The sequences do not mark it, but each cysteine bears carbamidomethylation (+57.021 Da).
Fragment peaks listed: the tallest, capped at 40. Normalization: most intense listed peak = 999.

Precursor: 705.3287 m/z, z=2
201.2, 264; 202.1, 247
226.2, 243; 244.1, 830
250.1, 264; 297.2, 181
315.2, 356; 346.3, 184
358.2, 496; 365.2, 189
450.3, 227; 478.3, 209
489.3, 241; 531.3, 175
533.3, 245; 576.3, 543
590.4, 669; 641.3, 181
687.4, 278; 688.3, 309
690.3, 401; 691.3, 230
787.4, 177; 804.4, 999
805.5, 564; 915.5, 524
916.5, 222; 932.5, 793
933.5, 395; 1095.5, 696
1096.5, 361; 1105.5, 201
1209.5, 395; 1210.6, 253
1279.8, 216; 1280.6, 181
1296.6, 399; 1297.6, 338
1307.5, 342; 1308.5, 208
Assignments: y2 +PK at 244.1; y3 +N at 358.2; y4 +M at 489.3; y5 +S at 576.3; y6 +N at 690.3; y7 +N at 804.4; y8 +Q at 932.5; y9 +Y at 1095.5; y10 +N at 1209.5; y11 +S at 1296.6; b2 +IS at 201.2; b3 +N at 315.2; b4 +Y at 478.3; y2-H2O at 226.2; y7-NH3 at 787.4; y8-NH3 at 915.5; b3-H2O at 297.2; a4 at 450.3; y6 isotope at 691.3; y7 isotope at 805.5; y8-NH3 isotope at 916.5; y8 isotope at 933.5; y9 isotope at 1096.5; y10 isotope at 1210.6; y11 isotope at 1297.6
Rank 1: ISNYQNNSMNPK
Certainty: confident
Also possible: nothing close
Modified residues: none; Molecular formula: C58H92N18O21S; Intensity explained: 73%; Bonds covered: 10 of 11

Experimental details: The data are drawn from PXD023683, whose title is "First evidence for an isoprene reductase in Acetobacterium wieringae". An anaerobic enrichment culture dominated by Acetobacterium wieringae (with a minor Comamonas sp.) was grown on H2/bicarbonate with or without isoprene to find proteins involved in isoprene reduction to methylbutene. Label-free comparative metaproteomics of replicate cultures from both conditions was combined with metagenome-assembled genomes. Sample conditions: organism: enrichment culture (Acetobacterium wieringae and Comamonas sp.); material: cells; medium: H2/bicarbonate minimal medium; treatment: isoprene; time: 10 days. Peptides were produced with trypsin as the protease. Instrument and fragmentation method: Orbitrap Fusion Lumos, HCD. Fragment masses are of low resolution, good to about 0.5 m/z.